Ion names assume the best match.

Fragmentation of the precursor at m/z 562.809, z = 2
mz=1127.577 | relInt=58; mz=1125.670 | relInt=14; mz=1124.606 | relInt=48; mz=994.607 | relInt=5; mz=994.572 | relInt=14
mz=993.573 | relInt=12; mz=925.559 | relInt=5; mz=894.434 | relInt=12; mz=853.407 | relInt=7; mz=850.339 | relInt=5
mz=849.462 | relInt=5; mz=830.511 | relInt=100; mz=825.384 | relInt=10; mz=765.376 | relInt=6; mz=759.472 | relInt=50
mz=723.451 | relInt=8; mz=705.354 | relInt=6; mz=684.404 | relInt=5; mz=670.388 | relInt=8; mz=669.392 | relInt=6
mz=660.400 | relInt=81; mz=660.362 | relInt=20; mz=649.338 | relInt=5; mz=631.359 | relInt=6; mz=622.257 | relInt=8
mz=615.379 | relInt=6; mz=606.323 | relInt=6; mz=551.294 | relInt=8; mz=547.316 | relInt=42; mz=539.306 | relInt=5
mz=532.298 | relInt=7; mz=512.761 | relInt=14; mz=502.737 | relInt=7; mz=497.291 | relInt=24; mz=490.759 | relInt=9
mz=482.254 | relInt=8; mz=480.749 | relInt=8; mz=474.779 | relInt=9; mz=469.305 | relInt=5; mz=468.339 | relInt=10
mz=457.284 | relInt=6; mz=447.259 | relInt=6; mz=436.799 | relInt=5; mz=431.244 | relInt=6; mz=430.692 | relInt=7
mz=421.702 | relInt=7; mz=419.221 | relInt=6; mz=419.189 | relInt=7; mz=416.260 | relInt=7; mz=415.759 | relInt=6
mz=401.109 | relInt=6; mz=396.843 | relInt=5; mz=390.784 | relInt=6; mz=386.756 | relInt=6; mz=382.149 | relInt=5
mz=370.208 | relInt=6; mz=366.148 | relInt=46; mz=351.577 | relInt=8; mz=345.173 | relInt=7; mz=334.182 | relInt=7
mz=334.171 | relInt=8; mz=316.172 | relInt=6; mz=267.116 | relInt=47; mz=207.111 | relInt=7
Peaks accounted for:
| m/z | ion |
|---|---|
| 547.316 | y5 |
| 660.400 | y6 |
| 759.472 | y7 |
| 830.511 | y8 |
| 415.759 | y8++ |
| 993.573 | y9 |
| 497.291 | y9++ |
| 366.148 | b3 |
| 480.749 | b9-H2O++ |
| 267.116 | a2 |
| 1124.606 | prec |
| 447.259 | YAVI internal |
| 994.572 | y9 isotope |
Best hit: MYAVIK(+57.02)TGGK
Certainty: 40%
Other candidates: MYAVIKTGGK(+57.02) 20%
Positional isomers that this scan does not fully resolve.
Precursor neutral mass: 1123.603 Da

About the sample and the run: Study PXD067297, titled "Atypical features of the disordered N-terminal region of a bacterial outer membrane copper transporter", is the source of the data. The material is from Caulobacter vibrioides NA1000. Sample details: strain: NA1000; medium: PYE. The proteins had been digested by trypsin. MS used: timsTOF Pro.